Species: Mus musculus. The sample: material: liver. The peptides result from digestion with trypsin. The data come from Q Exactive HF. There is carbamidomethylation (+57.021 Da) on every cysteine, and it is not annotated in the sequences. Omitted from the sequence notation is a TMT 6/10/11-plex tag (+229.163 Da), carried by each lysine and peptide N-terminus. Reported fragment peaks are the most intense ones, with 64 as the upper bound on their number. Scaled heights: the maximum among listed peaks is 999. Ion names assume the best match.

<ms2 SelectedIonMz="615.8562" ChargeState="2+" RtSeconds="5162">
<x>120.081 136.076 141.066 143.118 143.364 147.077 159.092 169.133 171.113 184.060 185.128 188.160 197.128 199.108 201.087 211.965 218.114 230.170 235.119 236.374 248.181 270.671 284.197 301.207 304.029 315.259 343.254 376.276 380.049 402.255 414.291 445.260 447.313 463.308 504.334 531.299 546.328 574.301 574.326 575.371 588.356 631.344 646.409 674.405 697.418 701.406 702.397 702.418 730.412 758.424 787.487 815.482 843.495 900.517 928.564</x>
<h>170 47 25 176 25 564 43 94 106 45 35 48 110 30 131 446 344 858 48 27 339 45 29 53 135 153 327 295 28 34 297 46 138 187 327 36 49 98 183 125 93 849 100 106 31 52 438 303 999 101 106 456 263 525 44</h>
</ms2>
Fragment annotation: 147.077 y1 +Q, 218.114 y2 +A, 343.254 b1 +L, 414.291 b2 +A, 574.326 b3 +C, 631.344 b4 +G, 730.412 b5 +V, 843.495 b6 +I, 900.517 b7 +G, 201.087 y2-NH3, 315.259 a1, 546.328 a3, 702.418 a5, 143.118 int. IG-CO, 171.113 int. IG, 185.128 int. IA, 284.197 int. IGI, 230.170 tag ion
Peptide: LACGVIGIAQ (99%)
Calculated monoisotopic mass: 1229.7005 Da
Cleavages seen: 9 of 9
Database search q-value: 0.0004
Protein match: Superoxide dismutase [Cu-Zn] (Sod1, P08228)
Protein positions: 145-154
Taxon: Mus musculus